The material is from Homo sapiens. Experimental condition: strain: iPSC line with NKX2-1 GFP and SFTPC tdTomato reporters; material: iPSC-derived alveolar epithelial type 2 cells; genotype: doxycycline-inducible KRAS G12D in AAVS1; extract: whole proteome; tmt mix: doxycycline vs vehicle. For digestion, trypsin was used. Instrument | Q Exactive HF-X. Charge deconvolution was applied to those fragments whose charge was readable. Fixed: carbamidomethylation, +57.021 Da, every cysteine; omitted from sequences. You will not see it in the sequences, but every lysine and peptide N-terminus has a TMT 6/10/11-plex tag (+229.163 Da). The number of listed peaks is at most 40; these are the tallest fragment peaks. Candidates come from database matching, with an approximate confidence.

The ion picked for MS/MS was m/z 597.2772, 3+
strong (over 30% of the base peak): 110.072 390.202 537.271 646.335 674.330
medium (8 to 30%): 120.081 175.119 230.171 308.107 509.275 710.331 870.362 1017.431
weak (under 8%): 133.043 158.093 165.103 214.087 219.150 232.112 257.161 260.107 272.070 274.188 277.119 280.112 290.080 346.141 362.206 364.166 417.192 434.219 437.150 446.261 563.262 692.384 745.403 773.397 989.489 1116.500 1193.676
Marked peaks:
ion	m/z
immonium H	110.072
immonium F	120.081
immonium C(cam)	133.043
y1-NH3	158.093
y1	175.119
intact tag	230.171
int. CV-CO	232.112
y2-NH3	257.161
int. CV	260.107
int. EC-H2O	272.070
y2	274.188
int. FE	277.119
int. FC-CO	280.112
int. EC	290.080
int. FC	308.107
a1	362.206
b1	390.202
y3-NH3	417.192
y3	434.219
int. CFE	437.150
a2	509.275
b2	537.271
y4	563.262
a3	646.335
b3	674.330
y5	710.331
a4	745.403
b4	773.397
y6	870.362
y7	1017.431
y8	1116.500
Best candidate: CFHVFCFECVR
How sure: high
Alternative assignments: none
Precursor error: -0.2 ppm
Share of listed intensity explained: 95%
Cleavages seen: 10 of 10
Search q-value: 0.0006
From protein: E3 ubiquitin-protein ligase BRE1B (RNF40, O75150)
Residues: 963-973
Protein's organism: Homo sapiens
Measured neutral mass: 1788.810 Da